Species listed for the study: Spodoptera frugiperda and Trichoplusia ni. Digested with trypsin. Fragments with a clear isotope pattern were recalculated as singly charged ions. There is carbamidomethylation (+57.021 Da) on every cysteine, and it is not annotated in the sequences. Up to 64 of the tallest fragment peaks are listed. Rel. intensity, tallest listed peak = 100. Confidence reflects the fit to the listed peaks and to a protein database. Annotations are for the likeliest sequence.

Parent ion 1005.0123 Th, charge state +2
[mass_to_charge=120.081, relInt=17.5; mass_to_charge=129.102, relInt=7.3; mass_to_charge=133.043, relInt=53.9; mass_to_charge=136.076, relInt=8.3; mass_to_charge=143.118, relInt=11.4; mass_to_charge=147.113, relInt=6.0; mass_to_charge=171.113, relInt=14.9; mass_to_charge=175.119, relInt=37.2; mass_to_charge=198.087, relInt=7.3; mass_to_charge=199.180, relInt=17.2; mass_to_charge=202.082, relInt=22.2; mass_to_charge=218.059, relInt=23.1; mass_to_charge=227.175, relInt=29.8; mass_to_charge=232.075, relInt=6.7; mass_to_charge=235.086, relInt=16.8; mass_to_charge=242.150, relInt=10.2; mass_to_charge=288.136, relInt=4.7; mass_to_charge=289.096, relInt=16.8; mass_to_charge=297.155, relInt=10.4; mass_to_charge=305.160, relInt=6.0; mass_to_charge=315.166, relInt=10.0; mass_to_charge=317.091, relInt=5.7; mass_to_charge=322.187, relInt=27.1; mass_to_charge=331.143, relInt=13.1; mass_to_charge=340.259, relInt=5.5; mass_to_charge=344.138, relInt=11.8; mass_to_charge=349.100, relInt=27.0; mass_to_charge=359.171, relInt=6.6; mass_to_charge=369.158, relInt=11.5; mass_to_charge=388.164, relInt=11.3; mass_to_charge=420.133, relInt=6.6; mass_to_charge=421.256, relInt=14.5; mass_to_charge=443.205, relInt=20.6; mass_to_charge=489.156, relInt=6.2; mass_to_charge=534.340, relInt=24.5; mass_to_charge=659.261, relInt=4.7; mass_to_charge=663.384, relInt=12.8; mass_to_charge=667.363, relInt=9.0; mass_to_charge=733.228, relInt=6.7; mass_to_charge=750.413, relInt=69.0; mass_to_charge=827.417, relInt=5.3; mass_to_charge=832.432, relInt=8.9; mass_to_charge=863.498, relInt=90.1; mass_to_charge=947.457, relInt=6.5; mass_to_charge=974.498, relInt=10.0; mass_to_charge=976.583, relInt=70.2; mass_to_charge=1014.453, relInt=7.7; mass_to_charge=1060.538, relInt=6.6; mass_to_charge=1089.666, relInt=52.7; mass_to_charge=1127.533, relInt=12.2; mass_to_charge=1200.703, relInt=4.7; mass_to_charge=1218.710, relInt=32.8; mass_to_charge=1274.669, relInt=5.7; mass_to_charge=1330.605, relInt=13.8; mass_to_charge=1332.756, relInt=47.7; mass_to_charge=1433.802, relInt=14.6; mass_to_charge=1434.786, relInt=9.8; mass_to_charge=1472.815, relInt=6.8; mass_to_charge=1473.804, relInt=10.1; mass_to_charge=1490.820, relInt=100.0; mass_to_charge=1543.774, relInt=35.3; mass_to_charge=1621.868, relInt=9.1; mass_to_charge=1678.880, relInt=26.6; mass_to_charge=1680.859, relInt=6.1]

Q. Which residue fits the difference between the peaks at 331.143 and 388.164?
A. Gap: 57.021 | Match: glycine (G) | Residue mass: 57.021

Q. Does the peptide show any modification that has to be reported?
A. None to report.

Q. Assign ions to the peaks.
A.
y1 175.119
y2 322.187
y3 421.256
y4 534.340
y5 663.384
y6 750.413
y7 863.498
y8 976.583
y9 1089.666
y10 1218.710
y11 1332.756
y12 1433.802
y13 1490.820
y14 1621.868
y15 1678.880
b2 171.113
b3 331.143
b4 388.164
y2-NH3 305.160
y10-H2O 1200.703
y13-H2O 1472.815
y13-NH3 1473.804
b7-H2O 659.261
a2 143.118
int LI-CO 199.180
int CG 218.059
int LI 227.175
int AC 232.075
int ACG 289.096
int LII 340.259
int CGM 349.100
imm F 120.081
imm C(cam) 133.043

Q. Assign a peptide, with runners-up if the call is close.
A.
- VACGMGTNELIISELVFR (secure)

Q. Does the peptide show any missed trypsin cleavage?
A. No site was missed.

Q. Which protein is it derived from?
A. Helicase SKI2W isoform X1 (LOC118275615, A0A9R0EVY7, Spodoptera frugiperda), residues 1079 to 1096 (not unique: other genes encoding it, 2).